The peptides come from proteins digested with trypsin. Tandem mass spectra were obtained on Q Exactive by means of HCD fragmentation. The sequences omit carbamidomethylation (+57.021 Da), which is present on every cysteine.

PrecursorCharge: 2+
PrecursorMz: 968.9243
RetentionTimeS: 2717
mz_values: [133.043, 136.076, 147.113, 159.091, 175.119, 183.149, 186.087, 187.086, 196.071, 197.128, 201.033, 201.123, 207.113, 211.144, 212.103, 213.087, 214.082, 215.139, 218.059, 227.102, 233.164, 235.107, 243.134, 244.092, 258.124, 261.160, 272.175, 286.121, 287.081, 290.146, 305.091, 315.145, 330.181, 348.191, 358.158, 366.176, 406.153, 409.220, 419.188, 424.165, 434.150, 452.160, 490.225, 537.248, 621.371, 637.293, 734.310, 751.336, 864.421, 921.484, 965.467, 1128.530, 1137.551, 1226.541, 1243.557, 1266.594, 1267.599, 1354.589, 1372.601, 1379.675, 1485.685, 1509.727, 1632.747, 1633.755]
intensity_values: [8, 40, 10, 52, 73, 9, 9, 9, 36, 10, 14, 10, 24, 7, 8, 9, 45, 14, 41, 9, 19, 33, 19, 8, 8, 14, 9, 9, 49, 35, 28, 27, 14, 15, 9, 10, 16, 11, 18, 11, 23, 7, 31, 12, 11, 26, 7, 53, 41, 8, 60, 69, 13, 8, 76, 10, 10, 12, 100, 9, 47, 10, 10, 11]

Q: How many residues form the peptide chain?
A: Number of residues: 16.

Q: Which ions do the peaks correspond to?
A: 175.119 y1 +R, 290.146 y2 +D, 419.188 y3 +E, 490.225 y4 +A, 637.293 y5 +F, 751.336 y6 +N, 864.421 y7 +L, 965.467 y8 +T, 1128.530 y9 +Y, 1243.557 y10 +D, 1372.601 y11 +E, 1485.685 y12 +L, 1632.747 y13 +F, 218.059 b2 +GC, 305.091 b3 +S, 452.160 b4 +F, 734.310 y6-NH3, 1226.541 y10-NH3, 1354.589 y11-H2O, 287.081 b3-H2O, 434.150 b4-H2O, 424.165 a4, 197.128 int. TL-H2O, 207.113 int. SF-CO, 215.139 int. TL, 233.164 int. FL-CO, 235.107 int. SF, 243.134 int. LE, 261.160 int. FL, 330.181 int. SFL-H2O, 348.191 int. SFL, 358.158 int. LED, 133.043 imm(C(cam)), 136.076 imm(Y), 1633.755 y13 isotope

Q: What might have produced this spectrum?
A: GCSFLEDYTLNFAEDR (prob. 99%)

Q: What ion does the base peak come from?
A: Identity of m/z 1372.601: y11 - the last 11 residues (EDYTLNFAEDR), charge 1+.

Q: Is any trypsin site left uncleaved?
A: Count: 0.

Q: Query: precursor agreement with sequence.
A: Compared with the calculated m/z (968.9227), the error amounts to +1.6 ppm.